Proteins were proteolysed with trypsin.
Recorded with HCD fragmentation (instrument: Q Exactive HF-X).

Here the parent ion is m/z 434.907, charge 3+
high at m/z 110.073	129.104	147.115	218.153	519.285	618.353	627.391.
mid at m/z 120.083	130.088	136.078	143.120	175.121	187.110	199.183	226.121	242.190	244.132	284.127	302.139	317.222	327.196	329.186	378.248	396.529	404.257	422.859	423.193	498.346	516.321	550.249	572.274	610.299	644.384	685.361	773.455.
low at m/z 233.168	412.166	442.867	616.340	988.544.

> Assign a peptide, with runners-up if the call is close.
1. AN[+0.9840]KQELVDSVAK - very strong

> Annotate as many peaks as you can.
147.115 [y1 +K], 218.153 [y2 +A], 317.222 [y3 +V], 404.257 [y4 +S], 519.285 [y5 +D], 618.353 [y6 +V], 988.544 [y9 +QEL], 616.340 [y11^2 +N[+0.9840]K], 572.274 [b5], 685.361 [b6 +L], 129.104 [y1-H2O], 130.088 [y1-NH3], 284.127 [internal VDS-H2O], 302.139 [internal VDS]

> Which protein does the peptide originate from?
DNA-binding protein HU (KII88_07705, A0AB35G0M5, Leuconostoc gelidum), residues 2 to 13.

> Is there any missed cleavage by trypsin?
1, after K3.